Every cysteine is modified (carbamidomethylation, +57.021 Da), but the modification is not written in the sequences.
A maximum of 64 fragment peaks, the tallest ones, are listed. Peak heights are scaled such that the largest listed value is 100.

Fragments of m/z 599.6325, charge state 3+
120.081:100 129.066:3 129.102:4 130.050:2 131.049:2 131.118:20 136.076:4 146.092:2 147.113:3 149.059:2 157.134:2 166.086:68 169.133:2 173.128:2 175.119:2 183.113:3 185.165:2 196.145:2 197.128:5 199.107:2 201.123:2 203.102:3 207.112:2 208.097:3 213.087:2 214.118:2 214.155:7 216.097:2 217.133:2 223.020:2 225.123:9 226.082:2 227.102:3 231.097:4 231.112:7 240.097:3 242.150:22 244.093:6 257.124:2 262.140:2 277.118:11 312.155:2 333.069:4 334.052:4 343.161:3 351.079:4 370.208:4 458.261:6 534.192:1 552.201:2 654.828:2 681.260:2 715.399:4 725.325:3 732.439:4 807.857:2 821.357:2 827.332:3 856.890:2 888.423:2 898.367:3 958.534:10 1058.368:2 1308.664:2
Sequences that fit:
  (pyro)-QHTDSFQAALGSLPVDK, probability 0.90
Mods: cyclisation to pyroglutamate on the N-terminus
Calculated mass: 1795.8741 Da
Precursor mass error: +0.9 ppm
Explained intensity: 39%
Bonds covered: 7 of 16
Source protein: Importin-4 (IPO4, Q8TEX9)
Location: 1054-1070
Species: Homo sapiens
Fragment ions: 120.08 -> immonium F, 129.10 -> y1-H2O, 147.11 -> y1, 242.15 -> int. ALG, 262.14 -> y2, 312.16 -> int. PVD, 458.26 -> y4, 534.19 -> b5-H2O, 552.20 -> b5, 681.26 -> b6-H2O, 715.40 -> y7, 827.33 -> b7, 898.37 -> b8

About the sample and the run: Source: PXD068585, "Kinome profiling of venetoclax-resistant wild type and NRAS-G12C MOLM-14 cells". The sample was sourced from Homo sapiens. Recorded for this sample: strain: MOLM-14; material: cells; genotype: NRAS G12C; extract: multiplexed kinase inhibitor bead enrichment. Proteins were digested with trypsin. Spectra were acquired by HCD fragmentation; the instrument was Q Exactive HF.